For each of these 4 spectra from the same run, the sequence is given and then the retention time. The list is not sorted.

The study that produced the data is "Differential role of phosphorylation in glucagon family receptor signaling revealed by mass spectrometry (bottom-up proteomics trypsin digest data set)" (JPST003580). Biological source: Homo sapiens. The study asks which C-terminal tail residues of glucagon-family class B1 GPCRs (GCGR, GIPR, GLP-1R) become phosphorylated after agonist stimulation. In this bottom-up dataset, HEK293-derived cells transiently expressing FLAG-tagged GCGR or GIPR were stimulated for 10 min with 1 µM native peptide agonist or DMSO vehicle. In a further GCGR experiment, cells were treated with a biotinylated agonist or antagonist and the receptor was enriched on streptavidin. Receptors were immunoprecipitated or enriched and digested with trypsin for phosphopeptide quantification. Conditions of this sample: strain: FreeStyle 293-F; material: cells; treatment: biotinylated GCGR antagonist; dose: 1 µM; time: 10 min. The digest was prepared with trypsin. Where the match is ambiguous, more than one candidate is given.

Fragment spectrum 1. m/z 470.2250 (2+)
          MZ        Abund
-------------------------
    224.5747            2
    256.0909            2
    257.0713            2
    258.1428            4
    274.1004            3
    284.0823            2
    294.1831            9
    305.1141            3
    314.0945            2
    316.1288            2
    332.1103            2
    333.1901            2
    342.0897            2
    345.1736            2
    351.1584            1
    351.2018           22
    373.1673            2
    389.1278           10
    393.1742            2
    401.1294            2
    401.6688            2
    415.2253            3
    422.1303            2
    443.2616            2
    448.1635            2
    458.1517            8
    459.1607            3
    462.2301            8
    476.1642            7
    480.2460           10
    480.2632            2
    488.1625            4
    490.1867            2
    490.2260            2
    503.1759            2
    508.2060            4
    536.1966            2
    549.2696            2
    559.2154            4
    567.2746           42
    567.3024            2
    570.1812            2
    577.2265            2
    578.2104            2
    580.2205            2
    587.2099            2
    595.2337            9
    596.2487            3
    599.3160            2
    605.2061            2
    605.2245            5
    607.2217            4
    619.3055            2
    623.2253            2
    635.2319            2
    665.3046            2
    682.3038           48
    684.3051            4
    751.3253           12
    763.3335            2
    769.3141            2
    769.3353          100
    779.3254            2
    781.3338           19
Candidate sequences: {"[Carbamidomethyl]-ISDSEGFK": "85%"}
Annotation: {"internal SEG-H2O": 256.0909, "b2": 258.1428, "internal SEG": 274.1004, "y2": 294.1831, "internal DSE": 332.1103, "y3-H2O": 333.1901, "a3": 345.1736, "y3": 351.2018, "b3": 373.1673, "internal DSEG": 389.1278, "y4-H2O": 462.2301, "y4": 480.2460, "y5-H2O": 549.2696, "y5": 567.2746, "y6": 682.3038, "y7-H2O": 751.3253, "y7": 769.3353}
tR = 21.5 min

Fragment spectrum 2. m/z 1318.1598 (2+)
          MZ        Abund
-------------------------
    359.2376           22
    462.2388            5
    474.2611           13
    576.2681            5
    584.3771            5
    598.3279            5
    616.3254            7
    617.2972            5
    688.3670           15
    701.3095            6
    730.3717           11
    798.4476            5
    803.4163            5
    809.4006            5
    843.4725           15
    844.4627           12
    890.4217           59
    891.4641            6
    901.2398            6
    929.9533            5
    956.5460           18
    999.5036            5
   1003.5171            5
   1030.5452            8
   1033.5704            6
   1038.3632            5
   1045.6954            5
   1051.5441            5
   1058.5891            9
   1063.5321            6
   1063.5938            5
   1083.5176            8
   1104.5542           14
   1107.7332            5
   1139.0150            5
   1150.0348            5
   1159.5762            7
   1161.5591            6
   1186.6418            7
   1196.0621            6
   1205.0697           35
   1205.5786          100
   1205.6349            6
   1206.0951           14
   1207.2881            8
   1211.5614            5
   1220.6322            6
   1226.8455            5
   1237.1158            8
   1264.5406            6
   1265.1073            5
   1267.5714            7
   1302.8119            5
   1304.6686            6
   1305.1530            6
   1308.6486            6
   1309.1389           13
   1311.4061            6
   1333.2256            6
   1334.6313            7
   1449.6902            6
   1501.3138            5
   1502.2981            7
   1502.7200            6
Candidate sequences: {"LLPYENLLTEDETTISDDVDIAR": "99%"}
Annotation: {"y3": 359.2376, "y4": 474.2611, "b5-H2O": 598.3279, "b5": 616.3254, "internal PYENL": 617.2972, "y6": 688.3670, "b6": 730.3717, "b7": 843.4725, "y8": 890.4217, "b8": 956.5460, "y9": 1003.5171, "y10": 1104.5542, "b10": 1186.6418, "y21-H2O++": 1196.0621, "y21++": 1205.0697, "y11": 1205.5786, "precursor-H2O++": 1309.1389, "y12": 1334.6313, "y13": 1449.6902}
tR = 69.3 min

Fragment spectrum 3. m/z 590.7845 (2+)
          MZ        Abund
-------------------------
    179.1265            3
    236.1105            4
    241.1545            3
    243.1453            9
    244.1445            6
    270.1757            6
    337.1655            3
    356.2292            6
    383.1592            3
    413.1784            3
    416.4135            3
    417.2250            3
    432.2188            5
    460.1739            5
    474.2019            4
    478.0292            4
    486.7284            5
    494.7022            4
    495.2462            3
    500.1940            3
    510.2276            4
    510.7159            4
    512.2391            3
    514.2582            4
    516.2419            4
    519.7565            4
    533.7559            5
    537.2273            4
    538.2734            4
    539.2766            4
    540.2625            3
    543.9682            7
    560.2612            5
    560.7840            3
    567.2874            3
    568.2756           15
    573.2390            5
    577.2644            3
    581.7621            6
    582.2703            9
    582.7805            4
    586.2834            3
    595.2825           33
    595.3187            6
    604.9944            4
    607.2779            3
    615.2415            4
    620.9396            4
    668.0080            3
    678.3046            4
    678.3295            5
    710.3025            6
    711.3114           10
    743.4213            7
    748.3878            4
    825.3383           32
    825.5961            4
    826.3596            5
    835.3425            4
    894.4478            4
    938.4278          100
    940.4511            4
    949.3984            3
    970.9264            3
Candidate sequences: {"[Carbamidomethyl]-GKLDDYQER": "85%"}
Annotation: {"b2": 243.1453, "b3": 356.2292, "y6++": 413.1784, "y3": 432.2188, "y8++": 533.7559, "b5-H2O": 568.2756, "y4-H2O": 577.2644, "precursor-NH3++": 582.2703, "b5": 586.2834, "y4": 595.2825, "y5": 710.3025, "y6": 825.3383, "y7": 938.4278}
tR = 17.6 min

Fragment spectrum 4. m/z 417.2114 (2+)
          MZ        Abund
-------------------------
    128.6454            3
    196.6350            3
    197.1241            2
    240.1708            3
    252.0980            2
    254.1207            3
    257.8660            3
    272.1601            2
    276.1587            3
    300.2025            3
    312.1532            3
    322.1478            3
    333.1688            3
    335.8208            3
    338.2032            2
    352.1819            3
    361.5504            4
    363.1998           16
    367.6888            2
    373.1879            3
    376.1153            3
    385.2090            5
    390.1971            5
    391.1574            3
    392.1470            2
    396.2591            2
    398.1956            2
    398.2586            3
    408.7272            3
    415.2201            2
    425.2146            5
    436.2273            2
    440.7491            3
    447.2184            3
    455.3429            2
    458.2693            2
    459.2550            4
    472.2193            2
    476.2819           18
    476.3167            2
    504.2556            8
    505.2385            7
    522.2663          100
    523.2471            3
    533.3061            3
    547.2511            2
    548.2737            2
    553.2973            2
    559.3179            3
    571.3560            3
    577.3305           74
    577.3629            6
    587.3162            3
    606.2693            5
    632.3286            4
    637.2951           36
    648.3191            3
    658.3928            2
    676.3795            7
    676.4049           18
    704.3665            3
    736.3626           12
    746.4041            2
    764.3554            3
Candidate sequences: {"PVDPYSR": "95%"}
Annotation: {"b3": 312.1532, "y3": 425.2146, "y4-H2O": 504.2556, "y4-NH3": 505.2385, "y4": 522.2663, "y5": 637.2951, "y6": 736.3626}
tR = 20.1 min